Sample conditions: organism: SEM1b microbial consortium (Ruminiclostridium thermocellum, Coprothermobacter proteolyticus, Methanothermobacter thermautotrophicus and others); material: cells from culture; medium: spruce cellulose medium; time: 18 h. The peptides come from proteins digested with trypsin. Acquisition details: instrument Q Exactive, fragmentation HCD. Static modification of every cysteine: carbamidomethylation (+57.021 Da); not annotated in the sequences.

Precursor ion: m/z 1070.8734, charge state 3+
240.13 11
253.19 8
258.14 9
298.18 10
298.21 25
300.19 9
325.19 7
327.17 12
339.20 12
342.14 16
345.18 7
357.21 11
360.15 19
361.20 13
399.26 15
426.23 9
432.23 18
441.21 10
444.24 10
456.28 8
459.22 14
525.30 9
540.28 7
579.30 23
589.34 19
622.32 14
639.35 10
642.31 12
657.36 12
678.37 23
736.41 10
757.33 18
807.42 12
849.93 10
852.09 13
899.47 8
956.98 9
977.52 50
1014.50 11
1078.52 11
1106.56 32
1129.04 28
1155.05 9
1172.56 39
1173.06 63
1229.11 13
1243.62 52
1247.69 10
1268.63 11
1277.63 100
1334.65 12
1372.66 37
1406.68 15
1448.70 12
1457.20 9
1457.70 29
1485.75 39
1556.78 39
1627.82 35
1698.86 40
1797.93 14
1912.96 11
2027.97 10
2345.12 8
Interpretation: VVVTGSNPLSTQDDVAAALEHEGLEVFAWR
Match probability: 99%
Modifications: none
Calculated monoisotopic mass: 3209.5993 Da
Mass error: -0.3 ppm
Intensity explained: 85%
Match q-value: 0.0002
From protein: Adenosylhomocysteinase (ahcY, B5Y6W7)
Organism: Coprothermobacter proteolyticus
Residues the ladder does not order: G23-L24, W29-R30
Peak annotations: internal VTG-H2O = 240.13; internal VTG = 258.14; internal PLS = 298.18; b3 = 298.21; internal VVT = 300.19; internal NPL = 325.19; internal VTGS = 345.18; internal VVTG = 357.21; internal TGSN = 360.15; y2 = 361.20; b4 = 399.26; y3 = 432.23; b5 = 456.28; b6-H2O = 525.30; y4 = 579.30; y10++ = 622.32; b7-H2O = 639.35; internal PLSTQD = 642.31; b7 = 657.36; y5 = 678.37; y6 = 807.42; y15++ = 849.93; y16++ = 899.47; y17++ = 956.98; y8 = 977.52; y18++ = 1014.50; y19++ = 1078.52; y9 = 1106.56; y20++ = 1129.04; y21++ = 1172.56; y21++ 13C = 1173.06; y22++ = 1229.11; y10 = 1243.62; y23-H2O++ = 1268.63; y23++ = 1277.63; y24++ = 1334.65; y11 = 1372.66; y26++ = 1406.68; y27-NH3++ = 1448.70; y27++ = 1457.20; y27++ 13C = 1457.70; y12 = 1485.75; y13 = 1556.78; y14 = 1627.82; y15 = 1698.86; y16 = 1797.93; y17 = 1912.96; y18 = 2027.97